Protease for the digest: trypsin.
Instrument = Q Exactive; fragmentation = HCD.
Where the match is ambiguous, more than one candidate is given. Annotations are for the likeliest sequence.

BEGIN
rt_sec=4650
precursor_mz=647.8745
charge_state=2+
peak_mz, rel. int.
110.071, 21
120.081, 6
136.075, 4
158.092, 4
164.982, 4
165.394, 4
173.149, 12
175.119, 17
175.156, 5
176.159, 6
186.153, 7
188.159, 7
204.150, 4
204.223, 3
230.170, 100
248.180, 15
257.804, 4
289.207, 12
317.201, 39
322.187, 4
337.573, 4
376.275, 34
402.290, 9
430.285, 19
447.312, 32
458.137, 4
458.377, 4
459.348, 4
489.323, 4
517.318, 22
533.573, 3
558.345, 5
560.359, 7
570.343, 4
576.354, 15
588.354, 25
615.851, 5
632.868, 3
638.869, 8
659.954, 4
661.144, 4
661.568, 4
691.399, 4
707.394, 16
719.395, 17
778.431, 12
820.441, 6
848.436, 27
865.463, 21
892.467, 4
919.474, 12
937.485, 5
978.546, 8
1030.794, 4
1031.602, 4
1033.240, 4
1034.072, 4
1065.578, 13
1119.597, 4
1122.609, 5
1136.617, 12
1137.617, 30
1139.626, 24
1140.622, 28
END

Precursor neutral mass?
Result 1293.734 Da; calc: (m/z − 1.00728) × 2.

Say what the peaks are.
mz,ion
376.275,y1
447.312,y2
576.354,y3
707.394,y4
778.431,y5
865.463,y6
978.546,y7
317.201,b1
430.285,b2
517.318,b3
588.354,b4
719.395,b5
848.436,b6
919.474,b7
558.345,y3-H2O
570.343,b4-H2O
289.207,a1
402.290,a2
489.323,a3
560.359,a4
691.399,a5
820.441,a6
638.869,prec-H2O^2
230.170,intact tag

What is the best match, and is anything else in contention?
[TMT6plex]-SLSAMEAK[TMT6plex] [99%]